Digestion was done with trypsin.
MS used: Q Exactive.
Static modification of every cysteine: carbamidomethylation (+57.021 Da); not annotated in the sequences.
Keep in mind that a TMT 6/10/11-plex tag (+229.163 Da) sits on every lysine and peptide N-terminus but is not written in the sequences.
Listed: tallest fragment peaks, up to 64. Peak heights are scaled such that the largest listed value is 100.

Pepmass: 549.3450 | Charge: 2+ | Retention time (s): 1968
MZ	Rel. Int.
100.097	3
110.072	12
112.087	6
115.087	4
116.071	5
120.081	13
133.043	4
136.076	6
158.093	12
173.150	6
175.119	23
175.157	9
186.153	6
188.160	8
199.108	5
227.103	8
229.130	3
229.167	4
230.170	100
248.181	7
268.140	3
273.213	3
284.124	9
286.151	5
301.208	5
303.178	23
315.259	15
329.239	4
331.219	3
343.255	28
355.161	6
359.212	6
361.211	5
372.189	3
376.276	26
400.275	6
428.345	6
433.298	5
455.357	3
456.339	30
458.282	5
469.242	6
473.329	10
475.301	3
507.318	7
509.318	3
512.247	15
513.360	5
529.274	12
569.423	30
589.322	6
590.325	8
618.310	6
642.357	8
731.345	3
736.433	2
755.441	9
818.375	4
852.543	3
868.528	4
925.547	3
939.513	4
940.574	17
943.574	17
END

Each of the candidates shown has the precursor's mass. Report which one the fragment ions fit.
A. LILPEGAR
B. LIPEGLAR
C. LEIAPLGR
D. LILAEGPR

It is A, LILPEGAR. Matched b and y ion counts: 9 for A, 6 for B, 3 for C and 7 for D.

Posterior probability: 99%
Annotated peaks:
  112.087 imm R-NH3
  158.093 y(1)-NH3+
  175.119 y(1)+
  229.130 y(2)-NH3+
  230.170 intact tag
  284.124 PEG internal
  286.151 y(3)-NH3+
  303.178 y(3)+
  315.259 a(1)+
  343.255 b(1)+
  355.161 PEGA internal
  428.345 a(2)+
  456.339 b(2)+
  512.247 y(5)-NH3+
  529.274 y(5)+
  569.423 b(3)+
  642.357 y(6)+
  755.441 y(7)+
  852.543 b(6)+